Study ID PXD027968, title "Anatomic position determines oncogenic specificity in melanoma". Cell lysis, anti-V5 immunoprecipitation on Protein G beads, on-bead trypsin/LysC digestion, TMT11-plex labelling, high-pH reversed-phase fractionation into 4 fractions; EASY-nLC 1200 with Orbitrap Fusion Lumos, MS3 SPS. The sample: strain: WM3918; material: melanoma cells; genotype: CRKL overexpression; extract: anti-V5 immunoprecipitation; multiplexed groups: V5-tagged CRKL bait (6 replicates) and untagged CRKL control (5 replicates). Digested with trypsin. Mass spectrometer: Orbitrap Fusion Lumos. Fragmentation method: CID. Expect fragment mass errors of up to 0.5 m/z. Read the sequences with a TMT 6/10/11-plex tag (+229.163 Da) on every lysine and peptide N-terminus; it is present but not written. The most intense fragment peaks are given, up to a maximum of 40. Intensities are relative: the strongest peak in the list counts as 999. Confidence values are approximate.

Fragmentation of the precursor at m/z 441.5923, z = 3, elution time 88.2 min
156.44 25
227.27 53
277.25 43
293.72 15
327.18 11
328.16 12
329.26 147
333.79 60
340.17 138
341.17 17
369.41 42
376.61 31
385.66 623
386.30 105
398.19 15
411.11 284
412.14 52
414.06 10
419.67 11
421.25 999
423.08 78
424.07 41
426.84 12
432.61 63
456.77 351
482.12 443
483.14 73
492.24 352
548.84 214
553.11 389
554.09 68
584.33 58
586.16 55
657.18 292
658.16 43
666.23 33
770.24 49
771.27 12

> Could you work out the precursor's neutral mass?
1321.755 Da, which is the difference m/z − 1.00728 multiplied by 3.

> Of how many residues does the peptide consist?
Length: 12 residues.

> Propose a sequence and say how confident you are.
GAVEALAAALAH
Reliability: 99%

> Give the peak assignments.
411.11 -> y4; 482.12 -> y5; 553.11 -> y6; 277.25 -> y6++; 666.23 -> y7; 333.79 -> y7++; 369.41 -> y8++; 586.16 -> b4; 657.18 -> b5; 329.26 -> b5++; 770.24 -> b6; 385.66 -> b6++; 421.25 -> b7++; 456.77 -> b8++; 492.24 -> b9++; 548.84 -> b10++; 584.33 -> b11++; 376.61 -> b6-H2O++; 340.17 -> y3 or b2-H2O; 554.09 -> y6 13C; 658.16 -> b5 13C; 771.27 -> b6 13C

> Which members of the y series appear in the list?
y4, y5, y6, y7 and y8.

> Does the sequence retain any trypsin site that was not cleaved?
Zero missed sites.

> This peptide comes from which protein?
Nucleolar RNA helicase 2 (DDX21, Q9NR30), residues 606 to 617.

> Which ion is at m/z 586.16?
The peak at m/z 586.16 is assigned to b4, which represents the first 4 residues (GAVE), charge 1+.